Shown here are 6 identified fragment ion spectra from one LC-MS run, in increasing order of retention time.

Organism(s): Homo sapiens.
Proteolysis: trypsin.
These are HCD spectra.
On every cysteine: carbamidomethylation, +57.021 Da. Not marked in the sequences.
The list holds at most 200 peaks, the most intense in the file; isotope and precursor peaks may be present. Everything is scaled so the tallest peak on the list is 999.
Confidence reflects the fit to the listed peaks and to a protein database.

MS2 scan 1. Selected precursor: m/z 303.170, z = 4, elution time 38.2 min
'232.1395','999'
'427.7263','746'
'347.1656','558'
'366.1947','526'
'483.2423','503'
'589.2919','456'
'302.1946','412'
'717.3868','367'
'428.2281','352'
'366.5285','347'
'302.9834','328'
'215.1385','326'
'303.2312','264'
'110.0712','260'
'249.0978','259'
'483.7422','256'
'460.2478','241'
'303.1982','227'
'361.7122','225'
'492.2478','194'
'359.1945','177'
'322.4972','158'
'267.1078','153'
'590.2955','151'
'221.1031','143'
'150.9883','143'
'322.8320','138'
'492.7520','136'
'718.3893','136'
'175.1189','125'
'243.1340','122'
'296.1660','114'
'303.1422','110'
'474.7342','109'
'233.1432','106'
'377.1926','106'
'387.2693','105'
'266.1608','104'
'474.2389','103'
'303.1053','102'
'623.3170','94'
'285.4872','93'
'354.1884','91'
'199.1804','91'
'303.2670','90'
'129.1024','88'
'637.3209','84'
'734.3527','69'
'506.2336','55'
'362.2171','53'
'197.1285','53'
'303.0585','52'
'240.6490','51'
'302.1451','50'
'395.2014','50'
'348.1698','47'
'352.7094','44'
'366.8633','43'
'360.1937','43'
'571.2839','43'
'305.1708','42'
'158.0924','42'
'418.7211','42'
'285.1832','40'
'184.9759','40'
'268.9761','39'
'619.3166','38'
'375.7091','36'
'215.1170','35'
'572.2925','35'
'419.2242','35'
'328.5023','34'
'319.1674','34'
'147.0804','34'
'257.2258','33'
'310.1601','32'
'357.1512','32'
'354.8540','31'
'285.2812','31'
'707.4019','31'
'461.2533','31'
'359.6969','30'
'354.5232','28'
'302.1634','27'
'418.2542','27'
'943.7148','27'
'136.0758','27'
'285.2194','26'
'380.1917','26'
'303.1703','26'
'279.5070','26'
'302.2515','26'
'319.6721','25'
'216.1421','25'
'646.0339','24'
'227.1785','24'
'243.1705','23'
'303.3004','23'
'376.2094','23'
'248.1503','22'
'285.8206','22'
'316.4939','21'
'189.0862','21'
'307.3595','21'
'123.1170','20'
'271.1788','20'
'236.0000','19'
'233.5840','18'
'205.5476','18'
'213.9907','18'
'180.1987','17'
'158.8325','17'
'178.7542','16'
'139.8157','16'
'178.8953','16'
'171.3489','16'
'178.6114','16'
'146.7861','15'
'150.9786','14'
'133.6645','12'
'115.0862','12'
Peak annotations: 175.1189 = y(1) | 232.1395 = y(2) | 347.1656 = y(3) | 460.2478 = y(4) | 589.2919 = y(5) | 717.3868 = y(6) | 359.1945 = y(6)^2 | 427.7263 = y(7)^2 | 285.4872 = y(7)^3 | 492.2478 = y(8)^2 | 328.5023 = y(8)^3 | 366.1947 = y(9)^3 | 375.7091 = b(6)^2 | 158.0924 = y(1)-17 | 571.2839 = y(5)-18 | 418.7211 = y(7)-18^2 | 483.2423 = y(8)-18^2 | 199.1804 = a(2) | 303.1703 = p^4 | 215.1385 = internal LE-28 | 243.1340 = internal LE | 249.0978 = internal EH-18 | 266.1608 = internal HK | 267.1078 = internal EH | 377.1926 = internal EHK-18 | 380.1917 = internal LEH | 395.2014 = internal EHK | 110.0712 = imm H | 216.1421 = internal LE-28 13C | 233.1432 = y(2) 13C | 285.8206 = y(7)^3 13C | 348.1698 = y(3) 13C | 359.6969 = y(6)^2 13C | 366.5285 = y(9)^3 13C | 366.8633 = y(9)^3 13C2 | 376.2094 = b(6)^2 13C | 419.2242 = y(7)-18^2 13C | 428.2281 = y(7)^2 13C | 461.2533 = y(4) 13C | 483.7422 = y(8)-18^2 13C | 492.7520 = y(8)^2 13C | 590.2955 = y(5) 13C | 718.3893 = y(6) 13C
Candidate peptides: {"LLEHKEIDGR": 0.99}
Modified residues: none
Theoretical neutral mass: 1208.6513 Da
Cleavages seen: 9 of 9

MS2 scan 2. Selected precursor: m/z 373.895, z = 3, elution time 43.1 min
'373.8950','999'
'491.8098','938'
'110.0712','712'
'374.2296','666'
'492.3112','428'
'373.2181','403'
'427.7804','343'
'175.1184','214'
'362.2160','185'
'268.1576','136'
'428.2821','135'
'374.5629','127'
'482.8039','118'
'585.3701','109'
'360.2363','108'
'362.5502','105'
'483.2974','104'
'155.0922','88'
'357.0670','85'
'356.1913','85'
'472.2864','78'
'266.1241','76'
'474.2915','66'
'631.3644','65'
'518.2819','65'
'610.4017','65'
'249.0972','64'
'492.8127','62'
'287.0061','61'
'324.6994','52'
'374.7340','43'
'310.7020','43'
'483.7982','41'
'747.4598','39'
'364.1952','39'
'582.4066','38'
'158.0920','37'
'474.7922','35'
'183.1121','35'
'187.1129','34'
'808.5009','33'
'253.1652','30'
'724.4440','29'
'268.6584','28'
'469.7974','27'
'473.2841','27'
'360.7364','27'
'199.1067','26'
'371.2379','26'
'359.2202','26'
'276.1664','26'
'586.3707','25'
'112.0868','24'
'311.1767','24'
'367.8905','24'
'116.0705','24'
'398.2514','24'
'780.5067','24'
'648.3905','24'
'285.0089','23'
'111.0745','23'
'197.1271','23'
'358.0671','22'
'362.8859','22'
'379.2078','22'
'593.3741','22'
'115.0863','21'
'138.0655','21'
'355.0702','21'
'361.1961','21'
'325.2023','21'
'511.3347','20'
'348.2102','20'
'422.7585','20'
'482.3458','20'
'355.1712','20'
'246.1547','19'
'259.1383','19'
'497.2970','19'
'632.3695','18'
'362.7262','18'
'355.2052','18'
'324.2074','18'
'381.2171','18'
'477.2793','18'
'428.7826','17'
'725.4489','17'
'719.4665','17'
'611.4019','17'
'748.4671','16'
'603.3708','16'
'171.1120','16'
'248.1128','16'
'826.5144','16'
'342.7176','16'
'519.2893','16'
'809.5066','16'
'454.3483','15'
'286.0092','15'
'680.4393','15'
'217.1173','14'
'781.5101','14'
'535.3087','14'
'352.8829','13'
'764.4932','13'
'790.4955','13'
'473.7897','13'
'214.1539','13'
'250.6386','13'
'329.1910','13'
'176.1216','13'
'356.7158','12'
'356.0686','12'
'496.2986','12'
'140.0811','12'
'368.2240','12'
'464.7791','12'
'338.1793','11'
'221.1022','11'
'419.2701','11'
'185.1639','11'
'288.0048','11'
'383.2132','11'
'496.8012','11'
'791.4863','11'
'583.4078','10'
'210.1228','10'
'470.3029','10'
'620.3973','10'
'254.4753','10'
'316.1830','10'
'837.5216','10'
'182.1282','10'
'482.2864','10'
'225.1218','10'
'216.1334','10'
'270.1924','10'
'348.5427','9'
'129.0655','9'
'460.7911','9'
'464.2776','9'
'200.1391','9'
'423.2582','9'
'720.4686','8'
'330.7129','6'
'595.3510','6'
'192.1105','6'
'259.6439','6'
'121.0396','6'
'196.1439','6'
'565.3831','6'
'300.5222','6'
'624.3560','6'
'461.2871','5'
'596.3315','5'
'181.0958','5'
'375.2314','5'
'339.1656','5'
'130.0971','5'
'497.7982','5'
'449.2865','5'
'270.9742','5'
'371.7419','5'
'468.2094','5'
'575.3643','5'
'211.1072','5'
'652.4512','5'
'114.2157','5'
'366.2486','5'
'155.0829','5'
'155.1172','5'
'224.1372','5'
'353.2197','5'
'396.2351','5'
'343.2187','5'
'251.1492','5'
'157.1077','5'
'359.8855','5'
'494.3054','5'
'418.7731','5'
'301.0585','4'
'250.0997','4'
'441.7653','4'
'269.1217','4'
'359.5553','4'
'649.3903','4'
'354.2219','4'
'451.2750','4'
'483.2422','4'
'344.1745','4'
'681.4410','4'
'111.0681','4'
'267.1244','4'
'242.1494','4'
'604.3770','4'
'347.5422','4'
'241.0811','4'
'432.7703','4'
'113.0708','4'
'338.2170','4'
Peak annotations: 175.1184 = y(1) | 276.1664 = y(2) | 187.1129 = y(3)^2 | 472.2864 = y(4) | 585.3701 = y(5) | 371.2379 = y(6)^2 | 427.7804 = y(7)^2 | 491.8098 = y(8)^2 | 266.1241 = b(2) | 379.2078 = b(3) | 535.3087 = b(4) | 268.1576 = b(4)^2 | 648.3905 = b(5) | 324.6994 = b(5)^2 | 747.4598 = b(6) | 422.7585 = b(7)^2 | 473.2841 = b(8)^2 | 157.1077 = y(1)-18 | 158.0920 = y(1)-17 | 259.1383 = y(2)-17 | 355.2052 = y(3)-18 | 356.1913 = y(3)-17 | 724.4440 = y(6)-17 | 362.7262 = y(6)-17^2 | 837.5216 = y(7)-17 | 418.7731 = y(7)-18^2 | 419.2701 = y(7)-17^2 | 482.8039 = y(8)-18^2 | 483.2974 = y(8)-17^2 | 248.1128 = b(2)-18 | 249.0972 = b(2)-17 | 361.1961 = b(3)-18 | 518.2819 = b(4)-17 | 259.6439 = b(4)-17^2 | 631.3644 = b(5)-17 | 316.1830 = b(5)-17^2 | 464.2776 = b(8)-18^2 | 620.3973 = a(5) | 719.4665 = a(6) | 367.8905 = p-18^3 | 373.8950 = p^3 | 171.1120 = internal PT-28 | 181.0958 = internal PT-18 | 197.1271 = internal VP | 199.1067 = internal PT | 214.1539 = internal QL-28 | 242.1494 = internal QL | 270.1924 = internal LR | 398.2514 = internal QLR | 482.3458 = internal LRLV | 511.3347 = internal QLRL | 110.0712 = imm H | 112.0868 = imm R-17 | 111.0745 = imm H 13C | 176.1216 = y(1) 13C | 250.0997 = b(2)-17 13C | 267.1244 = b(2) 13C | 268.6584 = b(4)^2 13C | 325.2023 = b(5)^2 13C | 368.2240 = p-18^3 13C | 371.7419 = y(6)^2 13C | 374.2296 = p^3 13C | 374.5629 = p^3 13C2 | 423.2582 = b(7)^2 13C | 428.2821 = y(7)^2 13C | 428.7826 = y(7)^2 13C2 | 473.7897 = b(8)^2 13C | 483.7982 = y(8)-17^2 13C | 492.3112 = y(8)^2 13C | 492.8127 = y(8)^2 13C2 | 519.2893 = b(4)-17 13C | 586.3707 = y(5) 13C | 632.3695 = b(5)-17 13C | 649.3903 = b(5) 13C | 720.4686 = a(6) 13C | 725.4489 = y(6)-17 13C | 748.4671 = b(6) 13C
Candidate peptides: {"HQLRLVPTR": 0.99}
Modified residues: none
Theoretical neutral mass: 1118.6673 Da
Cleavages seen: 8 of 8

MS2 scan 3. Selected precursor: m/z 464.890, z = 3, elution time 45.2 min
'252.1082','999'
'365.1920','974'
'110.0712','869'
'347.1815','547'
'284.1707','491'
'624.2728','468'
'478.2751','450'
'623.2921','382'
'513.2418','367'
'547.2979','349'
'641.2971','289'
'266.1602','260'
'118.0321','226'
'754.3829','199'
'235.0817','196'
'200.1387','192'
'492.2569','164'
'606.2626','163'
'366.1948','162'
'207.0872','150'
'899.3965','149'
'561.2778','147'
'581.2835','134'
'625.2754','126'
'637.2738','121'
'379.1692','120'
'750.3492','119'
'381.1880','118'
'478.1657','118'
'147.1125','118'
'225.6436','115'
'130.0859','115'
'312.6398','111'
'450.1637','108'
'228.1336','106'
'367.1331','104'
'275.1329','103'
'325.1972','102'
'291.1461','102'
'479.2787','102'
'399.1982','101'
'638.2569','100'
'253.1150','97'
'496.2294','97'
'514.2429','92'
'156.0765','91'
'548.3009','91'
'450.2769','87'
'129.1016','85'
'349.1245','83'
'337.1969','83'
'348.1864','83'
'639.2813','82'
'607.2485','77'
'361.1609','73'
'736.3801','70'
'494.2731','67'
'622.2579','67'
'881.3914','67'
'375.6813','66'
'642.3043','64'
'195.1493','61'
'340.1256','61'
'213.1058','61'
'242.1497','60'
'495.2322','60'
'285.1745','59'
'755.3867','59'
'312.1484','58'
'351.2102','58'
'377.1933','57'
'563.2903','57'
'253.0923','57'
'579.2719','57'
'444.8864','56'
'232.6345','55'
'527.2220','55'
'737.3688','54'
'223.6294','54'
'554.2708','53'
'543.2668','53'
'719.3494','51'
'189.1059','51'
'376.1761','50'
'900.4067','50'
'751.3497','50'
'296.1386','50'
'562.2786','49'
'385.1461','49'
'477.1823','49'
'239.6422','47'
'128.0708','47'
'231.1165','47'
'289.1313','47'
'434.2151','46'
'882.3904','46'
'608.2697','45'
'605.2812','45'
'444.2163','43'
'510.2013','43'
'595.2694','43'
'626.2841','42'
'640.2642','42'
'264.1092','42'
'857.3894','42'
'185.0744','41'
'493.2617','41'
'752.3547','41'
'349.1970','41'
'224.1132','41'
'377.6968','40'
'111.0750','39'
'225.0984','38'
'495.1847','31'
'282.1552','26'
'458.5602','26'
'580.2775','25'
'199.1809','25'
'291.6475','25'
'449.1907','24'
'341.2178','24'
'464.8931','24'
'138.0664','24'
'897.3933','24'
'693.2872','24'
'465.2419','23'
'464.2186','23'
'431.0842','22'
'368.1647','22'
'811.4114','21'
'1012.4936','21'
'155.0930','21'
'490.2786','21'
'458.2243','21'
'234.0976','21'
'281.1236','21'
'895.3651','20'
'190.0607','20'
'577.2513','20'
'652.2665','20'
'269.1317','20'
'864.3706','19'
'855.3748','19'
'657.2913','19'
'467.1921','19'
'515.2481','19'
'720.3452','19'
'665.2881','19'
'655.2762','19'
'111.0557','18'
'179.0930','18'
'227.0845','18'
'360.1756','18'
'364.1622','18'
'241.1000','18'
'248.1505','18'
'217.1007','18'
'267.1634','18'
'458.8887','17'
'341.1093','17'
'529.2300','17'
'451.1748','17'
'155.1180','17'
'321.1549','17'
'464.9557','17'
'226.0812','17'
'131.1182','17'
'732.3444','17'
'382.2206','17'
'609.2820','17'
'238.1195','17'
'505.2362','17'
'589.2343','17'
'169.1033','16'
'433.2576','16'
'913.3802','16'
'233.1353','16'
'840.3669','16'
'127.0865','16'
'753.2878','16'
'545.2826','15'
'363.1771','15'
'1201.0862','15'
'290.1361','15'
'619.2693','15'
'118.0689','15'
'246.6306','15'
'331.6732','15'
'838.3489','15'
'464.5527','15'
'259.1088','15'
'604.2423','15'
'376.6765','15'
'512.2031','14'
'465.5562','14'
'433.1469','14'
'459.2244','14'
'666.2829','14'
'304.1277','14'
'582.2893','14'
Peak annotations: 147.1125 = y(1) | 284.1707 = y(2) | 399.1982 = y(3) | 513.2418 = y(4) | 641.2971 = y(5) | 321.1549 = y(5)^2 | 754.3829 = y(6) | 252.1082 = b(2) | 365.1920 = b(3) | 478.2751 = b(4) | 239.6422 = b(4)^2 | 623.2921 = b(10)^2 | 129.1016 = y(1)-18 | 130.0859 = y(1)-17 | 266.1602 = y(2)-18 | 381.1880 = y(3)-18 | 495.2322 = y(4)-18 | 624.2728 = y(5)-17 | 312.1484 = y(5)-18^2 | 312.6398 = y(5)-17^2 | 897.3933 = y(7)-17 | 234.0976 = b(2)-18 | 235.0817 = b(2)-17 | 347.1815 = b(3)-18 | 224.1132 = a(2) | 337.1969 = a(3) | 458.5602 = p-18^3 | 458.8887 = p-17^3 | 200.1387 = internal NI-28 | 225.0984 = internal DH-28 | 228.1336 = internal NI | 242.1497 = internal LQ | 253.0923 = internal DH | 341.2178 = internal NII | 367.1331 = internal NDH | 110.0712 = imm H | 111.0750 = imm H 13C | 267.1634 = y(2)-18 13C | 285.1745 = y(2) 13C | 348.1864 = b(3)-18 13C | 366.1948 = b(3) 13C | 459.2244 = p-17^3 13C | 479.2787 = b(4) 13C | 514.2429 = y(4) 13C | 515.2481 = y(4) 13C2 | 625.2754 = y(5)-17 13C | 626.2841 = y(5)-17 13C2 | 642.3043 = y(5) 13C | 755.3867 = y(6) 13C
Candidate peptides: {"HNIICLQNDHK isolated at M+1": 0.90}
Modified residues: only the fixed ones
Theoretical neutral mass: 1390.6776 Da
Cleavages seen: 9 of 10

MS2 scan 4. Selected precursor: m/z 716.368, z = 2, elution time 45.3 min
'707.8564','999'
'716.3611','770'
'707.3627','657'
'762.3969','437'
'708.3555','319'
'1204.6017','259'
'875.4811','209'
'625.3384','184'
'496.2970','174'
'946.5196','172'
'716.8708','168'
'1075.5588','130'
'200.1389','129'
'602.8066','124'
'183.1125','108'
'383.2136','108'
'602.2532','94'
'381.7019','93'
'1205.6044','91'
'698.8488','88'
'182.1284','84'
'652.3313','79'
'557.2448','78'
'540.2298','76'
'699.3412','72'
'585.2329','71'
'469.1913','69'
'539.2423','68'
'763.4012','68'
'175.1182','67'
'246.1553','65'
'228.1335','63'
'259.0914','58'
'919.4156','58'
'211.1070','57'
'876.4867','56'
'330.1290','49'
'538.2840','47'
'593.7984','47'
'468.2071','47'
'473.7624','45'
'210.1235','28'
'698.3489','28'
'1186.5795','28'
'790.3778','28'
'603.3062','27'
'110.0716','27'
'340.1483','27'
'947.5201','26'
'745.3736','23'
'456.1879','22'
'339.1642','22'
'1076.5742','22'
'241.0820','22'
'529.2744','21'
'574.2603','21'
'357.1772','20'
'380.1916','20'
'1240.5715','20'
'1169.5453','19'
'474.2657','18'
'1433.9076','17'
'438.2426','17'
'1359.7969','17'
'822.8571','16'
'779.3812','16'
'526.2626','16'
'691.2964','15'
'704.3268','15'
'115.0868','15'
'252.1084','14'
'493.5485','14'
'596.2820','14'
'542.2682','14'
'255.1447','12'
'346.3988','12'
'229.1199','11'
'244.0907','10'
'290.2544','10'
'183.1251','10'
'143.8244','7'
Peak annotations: 175.1182 = y(1) | 246.1553 = y(2) | 383.2136 = y(3) | 496.2970 = y(4) | 625.3384 = y(5) | 762.3969 = y(6) | 381.7019 = y(6)^2 | 875.4811 = y(7) | 438.2426 = y(7)^2 | 946.5196 = y(8) | 473.7624 = y(8)^2 | 1075.5588 = y(9) | 538.2840 = y(9)^2 | 1204.6017 = y(10) | 602.8066 = y(10)^2 | 228.1335 = b(2) | 357.1772 = b(3) | 1186.5795 = b(10) | 593.7984 = b(10)^2 | 745.3736 = y(6)-17 | 529.2744 = y(9)-18^2 | 210.1235 = b(2)-18 | 211.1070 = b(2)-17 | 339.1642 = b(3)-18 | 340.1483 = b(3)-17 | 468.2071 = b(4)-18 | 469.1913 = b(4)-17 | 539.2423 = b(5)-18 | 540.2298 = b(5)-17 | 919.4156 = b(8)-17 | 1169.5453 = b(10)-17 | 200.1389 = a(2) | 707.3627 = p-18^2 | 707.8564 = p-17^2 | 241.0820 = internal EE-18 | 259.0914 = internal EE | 330.1290 = internal EEA | 380.1916 = internal LHQ[Deamidated] | 110.0716 = imm H | 474.2657 = y(8)^2 13C | 603.3062 = y(10)^2 13C | 708.3555 = p-17^2 13C | 763.4012 = y(6) 13C | 876.4867 = y(7) 13C | 947.5201 = y(8) 13C | 1205.6044 = y(10) 13C
Candidate peptides: {"QVEEALHQ[Deamidated]LHAR": 0.99}
Modified residues: deamidation on Q8
Theoretical neutral mass: 1430.7266 Da
Cleavages seen: 10 of 11

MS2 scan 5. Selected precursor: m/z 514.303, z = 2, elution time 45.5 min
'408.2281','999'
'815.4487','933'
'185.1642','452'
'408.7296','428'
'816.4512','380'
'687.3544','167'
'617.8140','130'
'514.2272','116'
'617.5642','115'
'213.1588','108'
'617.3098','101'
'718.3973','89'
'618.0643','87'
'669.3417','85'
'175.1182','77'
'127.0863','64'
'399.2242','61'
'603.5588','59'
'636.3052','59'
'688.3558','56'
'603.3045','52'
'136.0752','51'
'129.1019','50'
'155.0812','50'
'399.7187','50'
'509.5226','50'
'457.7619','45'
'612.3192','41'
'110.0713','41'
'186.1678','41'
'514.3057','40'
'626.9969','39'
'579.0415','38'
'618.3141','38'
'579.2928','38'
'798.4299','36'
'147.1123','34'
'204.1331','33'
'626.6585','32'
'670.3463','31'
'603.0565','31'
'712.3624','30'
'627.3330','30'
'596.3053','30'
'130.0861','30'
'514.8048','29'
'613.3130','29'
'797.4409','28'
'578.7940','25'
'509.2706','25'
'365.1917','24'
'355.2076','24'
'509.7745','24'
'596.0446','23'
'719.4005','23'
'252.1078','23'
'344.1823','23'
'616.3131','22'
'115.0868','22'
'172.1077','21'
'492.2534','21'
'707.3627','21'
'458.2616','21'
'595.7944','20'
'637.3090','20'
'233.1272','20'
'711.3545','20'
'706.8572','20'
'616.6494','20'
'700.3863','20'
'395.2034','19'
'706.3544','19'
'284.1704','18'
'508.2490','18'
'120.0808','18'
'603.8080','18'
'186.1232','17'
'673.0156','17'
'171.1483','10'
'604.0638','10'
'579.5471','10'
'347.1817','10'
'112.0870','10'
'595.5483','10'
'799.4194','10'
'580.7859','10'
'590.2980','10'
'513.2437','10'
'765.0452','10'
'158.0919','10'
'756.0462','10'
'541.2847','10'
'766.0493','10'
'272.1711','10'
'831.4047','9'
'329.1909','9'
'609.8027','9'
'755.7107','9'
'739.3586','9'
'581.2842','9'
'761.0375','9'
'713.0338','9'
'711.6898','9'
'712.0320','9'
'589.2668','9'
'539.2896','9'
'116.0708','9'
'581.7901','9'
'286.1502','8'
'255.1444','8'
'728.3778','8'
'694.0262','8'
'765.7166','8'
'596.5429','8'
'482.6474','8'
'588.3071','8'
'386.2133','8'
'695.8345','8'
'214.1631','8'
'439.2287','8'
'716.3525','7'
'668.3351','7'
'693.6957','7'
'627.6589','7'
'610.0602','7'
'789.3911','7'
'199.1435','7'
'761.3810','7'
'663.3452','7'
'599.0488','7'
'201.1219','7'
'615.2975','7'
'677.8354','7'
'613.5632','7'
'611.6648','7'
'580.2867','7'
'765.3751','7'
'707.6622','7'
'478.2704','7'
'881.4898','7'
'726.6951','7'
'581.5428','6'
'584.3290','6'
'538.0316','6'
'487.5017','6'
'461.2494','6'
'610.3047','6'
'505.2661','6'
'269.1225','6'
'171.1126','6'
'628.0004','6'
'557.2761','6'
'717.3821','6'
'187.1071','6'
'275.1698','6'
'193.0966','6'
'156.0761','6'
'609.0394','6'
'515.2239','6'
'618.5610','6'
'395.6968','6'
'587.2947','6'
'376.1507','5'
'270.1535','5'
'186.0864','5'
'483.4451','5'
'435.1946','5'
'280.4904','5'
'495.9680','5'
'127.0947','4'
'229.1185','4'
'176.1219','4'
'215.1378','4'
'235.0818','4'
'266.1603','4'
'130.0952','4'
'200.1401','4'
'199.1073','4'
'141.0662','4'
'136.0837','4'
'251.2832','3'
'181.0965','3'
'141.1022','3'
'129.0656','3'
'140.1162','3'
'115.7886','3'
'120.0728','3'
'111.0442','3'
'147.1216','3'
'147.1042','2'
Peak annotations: 147.1123 = y(1) | 204.1331 = y(2) | 275.1698 = y(3) | 461.2494 = y(4) | 718.3973 = y(6) | 815.4487 = y(7) | 408.2281 = y(7)^2 | 457.7619 = y(8)^2 | 213.1588 = b(2) | 881.4898 = b(8) | 129.1019 = y(1)-18 | 130.0861 = y(1)-17 | 186.1232 = y(2)-18 | 187.1071 = y(2)-17 | 700.3863 = y(6)-18 | 797.4409 = y(7)-18 | 798.4299 = y(7)-17 | 399.2242 = y(7)-18^2 | 399.7187 = y(7)-17^2 | 185.1642 = a(2) | 514.3057 = p^2 | 129.0656 = internal AG | 171.1126 = internal PT-28 | 181.0965 = internal PT-18 | 199.1073 = internal PT | 355.2076 = internal PTR | 541.2847 = internal PTRW | 612.3192 = internal PTRWA | 669.3417 = internal PTRWAG | 112.0870 = imm R-17 | 186.1678 = a(2) 13C | 214.1631 = b(2) 13C | 408.7296 = y(7)^2 13C | 458.2616 = y(8)^2 13C | 514.8048 = p^2 13C | 670.3463 = internal PTRWAG 13C | 719.4005 = y(6) 13C | 816.4512 = y(7) 13C
Candidate peptides: {"LVPTRWAGK": 0.99}
Modified residues: none
Theoretical neutral mass: 1026.5974 Da
Cleavages seen: 7 of 8

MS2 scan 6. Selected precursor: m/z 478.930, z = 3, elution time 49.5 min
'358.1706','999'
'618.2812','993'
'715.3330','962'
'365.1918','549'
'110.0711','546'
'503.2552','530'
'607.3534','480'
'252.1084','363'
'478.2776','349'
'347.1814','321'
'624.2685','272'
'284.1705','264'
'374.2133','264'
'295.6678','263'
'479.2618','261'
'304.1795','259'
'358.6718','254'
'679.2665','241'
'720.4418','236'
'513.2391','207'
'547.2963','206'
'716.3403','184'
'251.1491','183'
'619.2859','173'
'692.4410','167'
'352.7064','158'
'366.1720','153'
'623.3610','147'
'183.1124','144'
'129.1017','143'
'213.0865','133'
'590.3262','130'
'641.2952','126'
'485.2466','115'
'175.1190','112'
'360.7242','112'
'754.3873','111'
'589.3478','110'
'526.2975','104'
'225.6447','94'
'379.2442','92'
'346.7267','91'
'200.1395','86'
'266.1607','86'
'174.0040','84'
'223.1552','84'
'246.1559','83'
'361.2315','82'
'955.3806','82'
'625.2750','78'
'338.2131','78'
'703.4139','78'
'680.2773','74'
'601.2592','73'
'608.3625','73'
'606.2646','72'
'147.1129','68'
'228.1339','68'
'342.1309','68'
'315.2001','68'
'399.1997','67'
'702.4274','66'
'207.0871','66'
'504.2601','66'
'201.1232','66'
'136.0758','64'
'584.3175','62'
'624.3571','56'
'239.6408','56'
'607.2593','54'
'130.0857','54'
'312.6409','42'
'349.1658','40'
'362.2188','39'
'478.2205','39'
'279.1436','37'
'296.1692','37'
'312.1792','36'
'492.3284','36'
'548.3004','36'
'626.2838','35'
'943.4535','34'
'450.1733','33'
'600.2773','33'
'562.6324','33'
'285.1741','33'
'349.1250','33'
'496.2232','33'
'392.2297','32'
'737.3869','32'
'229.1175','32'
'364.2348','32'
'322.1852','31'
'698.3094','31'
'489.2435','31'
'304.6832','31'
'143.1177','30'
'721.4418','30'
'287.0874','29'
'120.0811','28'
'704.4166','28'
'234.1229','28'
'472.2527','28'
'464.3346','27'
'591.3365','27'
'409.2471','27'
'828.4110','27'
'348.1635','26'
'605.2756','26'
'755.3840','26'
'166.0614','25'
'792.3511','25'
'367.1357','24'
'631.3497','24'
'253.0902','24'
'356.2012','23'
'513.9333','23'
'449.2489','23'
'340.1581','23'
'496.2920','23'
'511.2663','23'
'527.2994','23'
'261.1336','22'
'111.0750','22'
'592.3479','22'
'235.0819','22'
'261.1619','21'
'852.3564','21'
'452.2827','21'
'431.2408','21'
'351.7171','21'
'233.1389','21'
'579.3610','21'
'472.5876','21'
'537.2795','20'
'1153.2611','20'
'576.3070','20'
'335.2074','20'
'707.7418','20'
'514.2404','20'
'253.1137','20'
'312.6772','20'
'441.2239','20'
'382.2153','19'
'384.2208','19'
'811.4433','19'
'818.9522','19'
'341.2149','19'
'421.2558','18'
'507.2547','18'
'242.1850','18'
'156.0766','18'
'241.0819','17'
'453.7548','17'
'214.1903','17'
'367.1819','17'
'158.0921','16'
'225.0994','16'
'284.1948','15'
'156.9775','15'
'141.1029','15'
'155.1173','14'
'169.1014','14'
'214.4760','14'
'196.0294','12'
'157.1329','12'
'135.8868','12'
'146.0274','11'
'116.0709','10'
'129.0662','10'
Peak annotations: 175.1190 = y(1) | 246.1559 = y(2) | 374.2133 = y(3) | 503.2552 = y(4) | 618.2812 = y(5) | 715.3330 = y(6) | 358.1706 = y(6)^2 | 828.4110 = y(7) | 943.4535 = y(8) | 242.1850 = b(2) | 379.2442 = b(3) | 492.3284 = b(4) | 607.3534 = b(5) | 304.1795 = b(5)^2 | 720.4418 = b(6) | 360.7242 = b(6)^2 | 409.2471 = b(7)^2 | 158.0921 = y(1)-17 | 356.2012 = y(3)-18 | 485.2466 = y(4)-18 | 600.2773 = y(5)-18 | 601.2592 = y(5)-17 | 698.3094 = y(6)-17 | 349.1658 = y(6)-18^2 | 361.2315 = b(3)-18 | 362.2188 = b(3)-17 | 589.3478 = b(5)-18 | 590.3262 = b(5)-17 | 295.6678 = b(5)-17^2 | 702.4274 = b(6)-18 | 703.4139 = b(6)-17 | 351.7171 = b(6)-18^2 | 214.1903 = a(2) | 464.3346 = a(4) | 579.3610 = a(5) | 692.4410 = a(6) | 201.1232 = internal ID-28 | 213.0865 = internal PN[Deamidated] | 223.1552 = internal IH-28 | 229.1175 = internal ID | 251.1491 = internal IH | 342.1309 = internal PN[Deamidated]E | 364.2348 = internal IHI | 479.2618 = internal IHID | 110.0711 = imm H | 111.0750 = imm H 13C | 296.1692 = b(5)-17^2 13C | 304.6832 = b(5)^2 13C | 358.6718 = y(6)^2 13C | 504.2601 = y(4) 13C | 608.3625 = b(5) 13C | 619.2859 = y(5) 13C | 704.4166 = b(6)-17 13C | 716.3403 = y(6) 13C | 721.4418 = b(6) 13C
Candidate peptides: {"KIHIDLPN[Deamidated]EQAR": 0.90}
Modified residues: deamidation on N8
Theoretical neutral mass: 1433.7627 Da
Cleavages seen: 10 of 11